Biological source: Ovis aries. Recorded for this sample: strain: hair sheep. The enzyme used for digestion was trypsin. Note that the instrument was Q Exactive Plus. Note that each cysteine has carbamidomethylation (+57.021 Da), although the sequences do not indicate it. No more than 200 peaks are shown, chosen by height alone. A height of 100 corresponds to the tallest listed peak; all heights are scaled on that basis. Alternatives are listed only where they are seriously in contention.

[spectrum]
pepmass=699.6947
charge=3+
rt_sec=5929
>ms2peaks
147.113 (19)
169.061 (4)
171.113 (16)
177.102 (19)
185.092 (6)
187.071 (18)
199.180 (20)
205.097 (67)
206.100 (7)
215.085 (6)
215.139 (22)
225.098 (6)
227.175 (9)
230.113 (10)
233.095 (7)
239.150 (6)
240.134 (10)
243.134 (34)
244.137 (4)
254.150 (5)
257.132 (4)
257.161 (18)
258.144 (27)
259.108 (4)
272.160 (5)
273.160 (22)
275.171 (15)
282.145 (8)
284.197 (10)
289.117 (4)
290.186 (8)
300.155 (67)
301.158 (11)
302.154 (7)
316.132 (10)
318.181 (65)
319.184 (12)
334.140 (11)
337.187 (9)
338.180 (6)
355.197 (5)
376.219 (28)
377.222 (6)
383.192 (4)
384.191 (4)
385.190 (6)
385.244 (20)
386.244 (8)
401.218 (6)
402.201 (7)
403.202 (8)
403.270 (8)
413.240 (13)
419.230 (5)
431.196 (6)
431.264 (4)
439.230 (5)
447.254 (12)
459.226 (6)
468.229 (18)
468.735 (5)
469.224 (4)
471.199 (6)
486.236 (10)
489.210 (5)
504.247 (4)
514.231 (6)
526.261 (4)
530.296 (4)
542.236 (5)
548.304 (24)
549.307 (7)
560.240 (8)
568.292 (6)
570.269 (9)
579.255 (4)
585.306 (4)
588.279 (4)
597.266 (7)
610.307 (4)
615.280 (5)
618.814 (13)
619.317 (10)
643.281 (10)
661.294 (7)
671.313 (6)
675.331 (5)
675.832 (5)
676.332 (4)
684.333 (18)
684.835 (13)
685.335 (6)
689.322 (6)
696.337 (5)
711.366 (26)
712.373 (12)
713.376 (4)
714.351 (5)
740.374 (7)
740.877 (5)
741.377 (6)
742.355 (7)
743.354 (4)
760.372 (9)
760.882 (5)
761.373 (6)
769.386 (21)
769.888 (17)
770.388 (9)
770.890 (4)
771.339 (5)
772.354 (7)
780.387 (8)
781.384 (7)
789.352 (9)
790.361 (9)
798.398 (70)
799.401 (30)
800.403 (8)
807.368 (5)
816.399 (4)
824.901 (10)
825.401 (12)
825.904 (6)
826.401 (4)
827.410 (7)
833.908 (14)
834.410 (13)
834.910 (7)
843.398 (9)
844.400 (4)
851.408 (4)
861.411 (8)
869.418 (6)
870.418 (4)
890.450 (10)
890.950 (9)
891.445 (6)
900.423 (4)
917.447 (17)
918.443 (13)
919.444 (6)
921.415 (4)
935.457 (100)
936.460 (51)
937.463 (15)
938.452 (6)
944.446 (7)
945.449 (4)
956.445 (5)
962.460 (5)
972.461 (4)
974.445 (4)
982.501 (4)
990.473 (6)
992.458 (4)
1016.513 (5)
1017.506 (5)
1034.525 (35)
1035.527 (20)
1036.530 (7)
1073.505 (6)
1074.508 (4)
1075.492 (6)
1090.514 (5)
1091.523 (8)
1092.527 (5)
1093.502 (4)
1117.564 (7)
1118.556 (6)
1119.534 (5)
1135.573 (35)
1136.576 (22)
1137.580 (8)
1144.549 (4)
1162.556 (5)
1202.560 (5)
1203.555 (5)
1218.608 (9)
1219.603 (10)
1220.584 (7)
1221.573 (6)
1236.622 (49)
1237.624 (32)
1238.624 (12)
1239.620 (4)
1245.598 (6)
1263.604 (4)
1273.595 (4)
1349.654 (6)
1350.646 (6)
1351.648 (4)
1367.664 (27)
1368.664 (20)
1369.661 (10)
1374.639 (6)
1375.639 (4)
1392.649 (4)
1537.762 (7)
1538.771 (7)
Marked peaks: 147.113 -> y1, 275.171 -> y2, 376.219 -> y3, 447.254 -> y4, 548.304 -> y5, 711.366 -> y6, 798.398 -> y7, 935.457 -> y8, 468.229 -> y8^2+, 1034.525 -> y9, 1135.573 -> y10, 568.292 -> y10^2+, 1236.622 -> y11, 618.814 -> y11^2+, 1367.664 -> y12, 684.333 -> y12^2+, 1537.762 -> y14, 769.386 -> y14^2+, 833.908 -> y15^2+, 890.450 -> y16^2+, 205.097 -> b2, 318.181 -> b3, 431.264 -> b4, 257.161 -> y2-H2O, 258.144 -> y2-NH3, 530.296 -> y5-H2O, 780.387 -> y7-H2O, 917.447 -> y8-H2O, 459.226 -> y8-H2O^2+, 1016.513 -> y9-H2O, 1117.564 -> y10-H2O, 1218.608 -> y11-H2O, 1219.603 -> y11-NH3, 1349.654 -> y12-H2O, 675.331 -> y12-H2O^2+, 824.901 -> y15-H2O^2+, 825.401 -> y15-NH3^2+, 177.102 -> a2, 290.186 -> a3, 403.270 -> a4, 169.061 -> internal EG-H2O, 171.113 -> internal GI, 187.071 -> internal EG, 199.180 -> internal IL-CO, 215.085 -> internal MT-H2O, 215.139 -> internal LE-CO, 225.098 -> internal HS, 227.175 -> internal IL, 230.113 -> internal TQ, 233.095 -> internal MT, 243.134 -> internal LE, 282.145 -> internal LEG-H2O, 284.197 -> internal GIL, 300.155 -> internal LEG, 302.154 -> internal GLM, 316.132 -> internal MTT-H2O, 334.140 -> internal MTT, 338.180 -> internal TVH, 402.201 -> internal TATQ, 403.202 -> internal GLMT, 413.240 -> internal GILE, 431.196 -> internal EGLM, 439.230 -> internal TTVH, 489.210 -> internal HSYT, 206.100 -> b2 isotope, 244.137 -> internal LE isotope, 301.158 -> internal LEG isotope, 319.184 -> b3 isotope, 377.222 -> y3 isotope, 468.735 -> y8^2+ isotope, 549.307 -> y5 isotope, 619.317 -> y11^2+ isotope, 675.832 -> y12-H2O^2+ isotope, 676.332 -> y12-H2O^2+ 2nd isotope, 684.835 -> y12^2+ isotope, 685.335 -> y12^2+ 2nd isotope, 712.373 -> y6 isotope, 713.376 -> y6 2nd isotope, 769.888 -> y14^2+ isotope, 770.388 -> y14^2+ 2nd isotope, 770.890 -> y14^2+ 3rd isotope, 781.384 -> y7-H2O isotope, 799.401 -> y7 isotope, 800.403 -> y7 2nd isotope, 825.904 -> y15-NH3^2+ isotope, 826.401 -> y15-NH3^2+ 2nd isotope, 834.410 -> y15^2+ isotope, 834.910 -> y15^2+ 2nd isotope, 890.950 -> y16^2+ isotope, 891.445 -> y16^2+ 2nd isotope, 918.443 -> y8-H2O isotope, 919.444 -> y8-H2O 2nd isotope, 936.460 -> y8 isotope, 937.463 -> y8 2nd isotope, 1035.527 -> y9 isotope, 1036.530 -> y9 2nd isotope, 1136.576 -> y10 isotope, 1137.580 -> y10 2nd isotope, 1237.624 -> y11 isotope, 1238.624 -> y11 2nd isotope, 1239.620 -> y11 3rd isotope, 1368.664 -> y12 isotope, 1369.661 -> y12 2nd isotope, 1538.771 -> y14 isotope
Proposed peptides:
1. FGILEGLMTTVHSYTATQK - 0.99
Modified residues: none; Chemical formula: C94H149N23O29S; Mass error: +0.5 ppm; Matched intensity: 74%; Backbone bonds with an ion: 16 of 18; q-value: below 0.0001; Order not shown by the fragments: F1-G2, G6-L7